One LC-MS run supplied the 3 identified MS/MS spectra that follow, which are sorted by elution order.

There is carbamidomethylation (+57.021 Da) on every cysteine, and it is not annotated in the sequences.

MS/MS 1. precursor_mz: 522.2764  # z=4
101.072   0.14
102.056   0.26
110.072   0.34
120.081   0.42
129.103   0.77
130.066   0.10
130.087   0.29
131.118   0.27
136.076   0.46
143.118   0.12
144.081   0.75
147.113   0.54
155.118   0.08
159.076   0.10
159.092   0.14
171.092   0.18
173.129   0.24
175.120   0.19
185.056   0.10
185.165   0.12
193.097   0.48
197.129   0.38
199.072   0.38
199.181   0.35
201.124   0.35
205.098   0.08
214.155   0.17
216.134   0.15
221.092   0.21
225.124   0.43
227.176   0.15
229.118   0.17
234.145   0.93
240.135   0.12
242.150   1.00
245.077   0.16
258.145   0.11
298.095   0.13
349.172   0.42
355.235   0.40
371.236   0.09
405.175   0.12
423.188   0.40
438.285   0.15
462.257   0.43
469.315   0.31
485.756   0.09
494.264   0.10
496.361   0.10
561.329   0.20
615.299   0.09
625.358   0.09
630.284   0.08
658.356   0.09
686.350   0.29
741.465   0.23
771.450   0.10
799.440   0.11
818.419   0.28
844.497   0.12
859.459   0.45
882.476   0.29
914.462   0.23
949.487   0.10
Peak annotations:
- 147.113: y1
- 234.145: y2
- 349.172: y3
- 462.257: y4
- 561.329: y5
- 949.487: y9
- 242.150: b2
- 355.235: b3
- 129.103: y1-H2O
- 130.087: y1-NH3
- 216.134: y2-H2O
- 914.462: y17-NH3++
- 225.124: b2-NH3
- 214.155: a2
- 101.072: Imm-Q
- 110.072: Imm-H
Proposed peptide: IQIIATSLCHTDATVIDSK
Assignment confidence: good, 90%
Close rivals: none
Cleavages seen: 8 of 18
Species: Homo sapiens
Precursor neutral mass: 2085.076 Da
Order taken from the database: I1-Q2, I4-H10, T11-T14

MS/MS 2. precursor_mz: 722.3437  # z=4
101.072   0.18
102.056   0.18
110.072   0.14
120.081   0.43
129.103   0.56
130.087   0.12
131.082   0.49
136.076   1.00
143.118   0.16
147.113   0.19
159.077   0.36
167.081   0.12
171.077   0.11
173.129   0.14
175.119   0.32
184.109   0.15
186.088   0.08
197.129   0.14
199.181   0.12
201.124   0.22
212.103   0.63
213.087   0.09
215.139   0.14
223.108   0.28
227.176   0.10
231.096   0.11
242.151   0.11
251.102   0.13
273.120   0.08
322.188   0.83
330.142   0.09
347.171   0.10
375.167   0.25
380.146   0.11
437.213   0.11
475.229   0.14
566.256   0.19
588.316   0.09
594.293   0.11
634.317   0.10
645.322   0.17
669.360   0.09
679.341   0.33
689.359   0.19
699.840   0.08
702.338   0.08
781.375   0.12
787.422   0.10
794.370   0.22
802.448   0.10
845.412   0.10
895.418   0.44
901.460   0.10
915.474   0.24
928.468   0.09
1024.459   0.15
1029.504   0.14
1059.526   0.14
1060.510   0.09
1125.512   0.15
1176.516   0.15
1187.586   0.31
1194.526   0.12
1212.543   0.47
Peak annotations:
- 175.119: y1
- 322.188: y2
- 437.213: y3
- 566.256: y4
- 679.341: y5
- 794.370: y6
- 895.418: y7
- 1024.459: y8
- 1125.512: y9
- 1212.543: y10
- 159.077: b2
- 273.120: b3
- 1059.526: b10
- 1187.586: b11
- 594.293: b11++
- 699.840: b13++
- 781.375: b14++
- 1194.526: y10-H2O
- 1060.510: y18-NH3++
- 634.317: b12-NH3++
- 131.082: a2
- 173.129: int LS-CO
- 184.109: int NP-CO
- 186.088: int AN
- 197.129: int PV
- 201.124: int LS
- 212.103: int NP
- 213.087: int TE-H2O
- 231.096: int TE
- 242.151: int IQ
- 375.167: int PNY
- 101.072: Imm-Q
- 102.056: Imm-E
- 110.072: Imm-H
- 120.081: Imm-F
- 136.076: Imm-Y
Proposed peptide: SANPQDHPVIQPNYLSTETDIEDFR
Assignment confidence: firm, 99%
Close rivals: none
Cleavages seen: 16 of 24
Species: Homo sapiens
Precursor neutral mass: 2885.346 Da
Order taken from the database: S1-A2, P4-I10, P12-N13

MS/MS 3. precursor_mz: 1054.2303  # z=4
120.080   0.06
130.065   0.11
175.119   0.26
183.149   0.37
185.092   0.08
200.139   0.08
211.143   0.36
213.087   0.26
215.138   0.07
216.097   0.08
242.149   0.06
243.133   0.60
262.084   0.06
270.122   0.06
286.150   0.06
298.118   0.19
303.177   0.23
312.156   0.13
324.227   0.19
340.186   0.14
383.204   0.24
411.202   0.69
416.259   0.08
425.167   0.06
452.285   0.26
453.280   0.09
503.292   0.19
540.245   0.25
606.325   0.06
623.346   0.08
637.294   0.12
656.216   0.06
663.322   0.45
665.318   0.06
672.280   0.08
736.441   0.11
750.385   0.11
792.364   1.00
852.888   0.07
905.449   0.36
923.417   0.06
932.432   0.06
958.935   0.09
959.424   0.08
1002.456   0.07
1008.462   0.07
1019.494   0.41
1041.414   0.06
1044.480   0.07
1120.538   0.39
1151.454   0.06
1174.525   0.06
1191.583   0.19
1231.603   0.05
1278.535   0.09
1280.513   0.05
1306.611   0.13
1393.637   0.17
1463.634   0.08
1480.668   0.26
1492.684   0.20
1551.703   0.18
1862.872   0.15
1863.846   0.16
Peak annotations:
- 175.119: y1
- 303.177: y2
- 416.259: y3
- 503.292: y4
- 663.322: y5
- 792.364: y6
- 905.449: y7
- 1019.494: y8
- 1120.538: y9
- 1191.583: y10
- 1306.611: y11
- 1393.637: y12
- 1480.668: y13
- 1551.703: y14
- 286.150: y2-NH3
- 1002.456: y8-NH3
- 1463.634: y13-NH3
- 923.417: y17-NH3++
- 183.149: int PL-CO
- 185.092: int PD-CO
- 211.143: int PL
- 213.087: int PD
- 215.138: int IT
- 216.097: int TN
- 242.149: int LQ
- 243.133: int LE
- 312.156: int PDV
- 324.227: int PLL
- 340.186: int LEP
- 452.285: int PLLQ
- 623.346: int PLLQGN
- 120.080: Imm-F
Proposed peptide: [Carbamyl]-QWLEPLLQGNITSCFCMTEPDVASSDATNIECSIQR
Assignment confidence: good, 90%
Close rivals: none
Cleavages seen: 14 of 35
Species: Homo sapiens
Precursor neutral mass: 4212.892 Da
Order taken from the database: Q1-V22

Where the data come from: Sample species: Homo sapiens. Recorded for this sample: material: liver tissue; method: LC-MS/MS, Q Exactive HF. The protease used was trypsin. Fragment ions were generated by HCD.